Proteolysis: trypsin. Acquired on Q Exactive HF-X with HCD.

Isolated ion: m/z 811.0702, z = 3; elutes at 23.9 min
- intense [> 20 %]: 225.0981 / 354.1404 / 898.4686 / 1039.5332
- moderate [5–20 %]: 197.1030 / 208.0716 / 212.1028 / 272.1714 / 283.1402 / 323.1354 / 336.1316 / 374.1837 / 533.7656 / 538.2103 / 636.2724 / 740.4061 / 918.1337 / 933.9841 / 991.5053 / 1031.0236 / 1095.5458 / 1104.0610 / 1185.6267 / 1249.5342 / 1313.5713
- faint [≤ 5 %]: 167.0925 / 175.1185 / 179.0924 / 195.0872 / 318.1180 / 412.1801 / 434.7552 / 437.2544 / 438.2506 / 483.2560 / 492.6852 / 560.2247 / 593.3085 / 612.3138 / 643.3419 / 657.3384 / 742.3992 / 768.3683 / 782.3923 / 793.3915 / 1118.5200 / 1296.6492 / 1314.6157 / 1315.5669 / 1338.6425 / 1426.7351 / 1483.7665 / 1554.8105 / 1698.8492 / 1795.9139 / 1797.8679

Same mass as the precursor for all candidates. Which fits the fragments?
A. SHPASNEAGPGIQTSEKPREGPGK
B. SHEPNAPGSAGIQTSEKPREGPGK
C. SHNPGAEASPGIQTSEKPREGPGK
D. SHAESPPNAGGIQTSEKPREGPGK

SHEPNAPGSAGIQTSEKPREGPGK (B). Count the b and y ions that match: 11 for A, 19 for B, 11 for C and 11 for D.

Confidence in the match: almost certain
Marked peaks:
m/z 354.1404: b3
m/z 225.0981: b2
m/z 1039.5332: y21++
m/z 898.4686: y18++
m/z 740.4061: y7
m/z 1104.0610: y22++
m/z 1031.0236: y21-NH3++
m/z 636.2724: b6
m/z 1185.6267: y11
m/z 336.1316: b3-H2O
m/z 1095.5458: y22-NH3++
m/z 933.9841: y19++
m/z 283.1402: internal PNA
m/z 212.1028: internal PN
m/z 197.1030: a2
m/z 742.3992: y14++
m/z 1795.9139: y18
m/z 1483.7665: y14
m/z 1118.5200: b12
m/z 643.3419: y6
m/z 657.3384: y12++
m/z 593.3085: y11++
m/z 483.2560: internal PGSAGI
m/z 1554.8105: y15
m/z 1296.6492: y12-NH3
m/z 1698.8492: y17
m/z 412.1801: internal EPNA
m/z 434.7552: y8++